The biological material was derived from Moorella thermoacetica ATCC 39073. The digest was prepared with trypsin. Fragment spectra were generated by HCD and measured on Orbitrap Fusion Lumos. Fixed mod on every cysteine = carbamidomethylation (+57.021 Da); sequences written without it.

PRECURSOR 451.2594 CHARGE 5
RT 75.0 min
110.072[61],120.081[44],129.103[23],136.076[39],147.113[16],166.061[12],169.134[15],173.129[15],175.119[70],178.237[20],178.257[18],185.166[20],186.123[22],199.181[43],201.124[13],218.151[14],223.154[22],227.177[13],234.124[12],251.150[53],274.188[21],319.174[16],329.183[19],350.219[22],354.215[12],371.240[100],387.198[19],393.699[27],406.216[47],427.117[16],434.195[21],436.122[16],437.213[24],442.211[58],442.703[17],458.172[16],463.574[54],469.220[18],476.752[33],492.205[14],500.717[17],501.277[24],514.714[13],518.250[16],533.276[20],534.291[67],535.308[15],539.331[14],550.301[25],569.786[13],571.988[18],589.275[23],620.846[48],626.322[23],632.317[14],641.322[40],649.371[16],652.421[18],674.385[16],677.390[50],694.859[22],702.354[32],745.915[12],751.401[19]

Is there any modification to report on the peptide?
None.

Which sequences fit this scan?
{"VLHLADLHLGYRPDLPAPVR": "secure"}

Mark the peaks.
110.07 [imm(H)], 136.08 [imm(Y)], 175.12 [y1], 185.17 [a2], 186.12 [y3++], 223.15 [b4-H2O++], 274.19 [y2], 350.22 [b3], 354.22 [y3-NH3], 371.24 [y3], 437.21 [internal-HLAD], 534.29 [b14+++], 535.31 [b10++], 539.33 [y5], 571.99 [b15+++], 620.85 [y11++], 649.37 [b6], 652.42 [y6], 677.39 [y12++], 745.92 [y13++]

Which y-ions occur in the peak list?
y1, y2, y3, y5, y6, y11, y12 and y13.

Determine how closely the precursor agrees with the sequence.
Since the calculated m/z is 451.2591, the error works out to +0.7 ppm.

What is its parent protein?
Metallophosphoesterase (Moth_0479, Q2RL80), residues 4 to 23 (other genes whose proteins hold it: 2).

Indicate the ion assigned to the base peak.
The ion at m/z 371.240 is y3, corresponding to the last 3 residues (PVR), charge 1+.